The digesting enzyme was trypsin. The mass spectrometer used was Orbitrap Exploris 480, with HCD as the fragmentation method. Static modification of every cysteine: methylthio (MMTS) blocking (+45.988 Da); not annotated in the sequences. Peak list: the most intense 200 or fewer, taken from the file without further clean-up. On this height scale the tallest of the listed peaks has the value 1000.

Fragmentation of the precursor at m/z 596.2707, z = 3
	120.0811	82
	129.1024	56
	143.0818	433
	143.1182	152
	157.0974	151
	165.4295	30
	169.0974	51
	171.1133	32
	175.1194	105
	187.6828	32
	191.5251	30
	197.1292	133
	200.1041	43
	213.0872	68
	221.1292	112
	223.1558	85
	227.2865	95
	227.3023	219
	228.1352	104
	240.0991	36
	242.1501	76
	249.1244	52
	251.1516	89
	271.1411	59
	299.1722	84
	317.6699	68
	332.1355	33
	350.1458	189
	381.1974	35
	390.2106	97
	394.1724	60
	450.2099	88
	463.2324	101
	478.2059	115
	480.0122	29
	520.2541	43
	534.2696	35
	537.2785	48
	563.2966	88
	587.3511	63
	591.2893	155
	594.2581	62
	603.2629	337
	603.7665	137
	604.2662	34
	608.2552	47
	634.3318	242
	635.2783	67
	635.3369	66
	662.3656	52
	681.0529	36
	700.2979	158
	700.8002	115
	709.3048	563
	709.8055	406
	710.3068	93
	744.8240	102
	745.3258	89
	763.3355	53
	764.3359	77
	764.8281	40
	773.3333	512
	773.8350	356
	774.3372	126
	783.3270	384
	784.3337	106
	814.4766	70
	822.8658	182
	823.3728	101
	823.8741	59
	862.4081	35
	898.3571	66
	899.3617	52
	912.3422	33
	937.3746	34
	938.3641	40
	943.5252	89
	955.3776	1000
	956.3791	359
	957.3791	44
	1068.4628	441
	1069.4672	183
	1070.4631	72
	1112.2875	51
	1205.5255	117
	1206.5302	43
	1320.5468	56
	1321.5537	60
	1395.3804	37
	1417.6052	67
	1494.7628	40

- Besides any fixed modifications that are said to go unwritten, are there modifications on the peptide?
  No, nothing to report.

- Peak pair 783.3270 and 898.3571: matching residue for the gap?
  The difference is 115.0301, which corresponds to aspartate (D), residue mass 115.0269.

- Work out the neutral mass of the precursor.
  Computed: 1785.790 Da. Method: (m/z − 1.00728) × 3.

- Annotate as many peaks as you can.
  y8 955.3776
y12^2+ 709.3048
y14^2+ 773.3333
y9 1068.4628
b2 143.0818
y12^2+ iso1 709.8055
y6 783.3270
y8 iso1 956.3791
y14^2+ iso1 773.8350
y10^2+ 603.2629
y5 634.3318
internal-PDH 350.1458
y9 iso1 1069.4672
y15^2+ 822.8658
y12-18^2+ 700.2979
internal-AV-28 143.1182
internal-VG 157.0974
y10^2+ iso1 603.7665
y14^2+ iso2 774.3372
y10 1205.5255
y12-18^2+ iso1 700.8002
y6 iso1 784.3337
y1 175.1194
internal-AVG 228.1352
y13^2+ 744.8240
internal-PDHL 463.2324
y15^2+ iso1 823.3728
y3 390.2106
y12^2+ iso2 710.3068
y13^2+ iso1 745.3258
internal-HL 251.1516
internal-HL-28 223.1558
b4 299.1722
immonium F 120.0811
y14-18^2+ 764.3359
b3 242.1501
y9 iso2 1070.4631
y5^2+ 317.6699
internal-PD 213.0872
y12 1417.6052
internal-PDHLGD 635.2783
y7 898.3571
y5 iso1 635.3369
y10-18^2+ 594.2581
y11 iso1 1321.5537
y15^2+ iso2 823.8741
y11 1320.5468
internal-VG-28 129.1024
y7 iso1 899.3617
internal-AP 169.0974
y4 537.2785
y8 iso2 957.3791
y10 iso1 1206.5302
y4-17 520.2541
y14-17^2+ 764.8281
y10^2+ iso2 604.2662
y8-18 937.3746
internal-AV 171.1133

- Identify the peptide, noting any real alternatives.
  AAVGAPDHLGDCPFSQR
Probability: 0.99
Alternative assignments: -

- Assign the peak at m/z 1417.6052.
  The ion observed at m/z 1417.6052 is y12. It represents the last 12 residues (PDHLGDCPFSQR), charge 1+.

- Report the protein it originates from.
  Glutathione S-transferase DHAR1, mitochondrial (DHAR1, Q9FWR4), residues 9 to 25.

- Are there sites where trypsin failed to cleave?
  Missed sites: 0.